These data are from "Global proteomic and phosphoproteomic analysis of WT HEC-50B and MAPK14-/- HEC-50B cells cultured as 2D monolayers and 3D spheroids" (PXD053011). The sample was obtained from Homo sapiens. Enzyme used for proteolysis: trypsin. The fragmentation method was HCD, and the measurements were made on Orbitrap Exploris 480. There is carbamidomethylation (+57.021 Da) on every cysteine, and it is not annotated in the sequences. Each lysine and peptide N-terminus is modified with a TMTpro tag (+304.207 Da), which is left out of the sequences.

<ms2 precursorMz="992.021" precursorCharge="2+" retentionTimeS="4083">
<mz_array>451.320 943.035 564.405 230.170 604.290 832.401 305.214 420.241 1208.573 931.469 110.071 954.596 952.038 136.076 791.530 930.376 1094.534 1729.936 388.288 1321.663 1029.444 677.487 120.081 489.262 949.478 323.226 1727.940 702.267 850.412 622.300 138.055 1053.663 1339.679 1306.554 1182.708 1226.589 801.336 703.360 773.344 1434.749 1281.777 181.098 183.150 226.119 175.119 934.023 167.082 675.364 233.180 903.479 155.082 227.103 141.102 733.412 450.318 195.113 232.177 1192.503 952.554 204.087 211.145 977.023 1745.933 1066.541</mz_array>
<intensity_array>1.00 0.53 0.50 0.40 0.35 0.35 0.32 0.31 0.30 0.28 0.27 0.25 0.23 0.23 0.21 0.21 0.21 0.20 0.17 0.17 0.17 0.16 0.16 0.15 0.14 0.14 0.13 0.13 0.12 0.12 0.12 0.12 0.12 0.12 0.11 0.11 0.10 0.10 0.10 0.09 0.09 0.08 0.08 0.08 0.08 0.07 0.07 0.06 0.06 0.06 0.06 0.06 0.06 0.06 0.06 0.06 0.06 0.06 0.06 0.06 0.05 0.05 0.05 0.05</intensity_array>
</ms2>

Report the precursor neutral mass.
That works out to 1982.027 Da: (m/z − 1.00728) × 2.

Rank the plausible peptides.
1) DS[Phospho]DVEVYNIIK (almost certain, 99%)

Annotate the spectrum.
Imm-Y at 136.076, intact tag at 305.214, b1 at 420.241, y1 at 451.320, b2-98 at 489.262, y2 at 564.405, b3-98 at 604.290, y3 at 677.487, b3 at 702.267, b4-98 at 703.360, y10-98(2+) at 733.412, a4 at 773.344, y4 at 791.530, b4 at 801.336, b5-98 at 832.401, b5 at 930.376, b6-98 at 931.469, parent-98(2+) at 943.035, y5 at 954.596, b6 at 1029.444, y6 at 1053.663, b7-98 at 1094.534, y7 at 1182.708, b7 at 1192.503, b8-98 at 1208.573, y8 at 1281.777, b8 at 1306.554, b9-98 at 1321.663, b10-98 at 1434.749

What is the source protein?
Serine hydroxymethyltransferase, cytosolic (SHMT1, P34896), residues 28 to 38.

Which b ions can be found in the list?
b1, b3, b4, b5, b6, b7 and b8.

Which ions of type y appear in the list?
y1, y2, y3, y4, y5, y6, y7 and y8.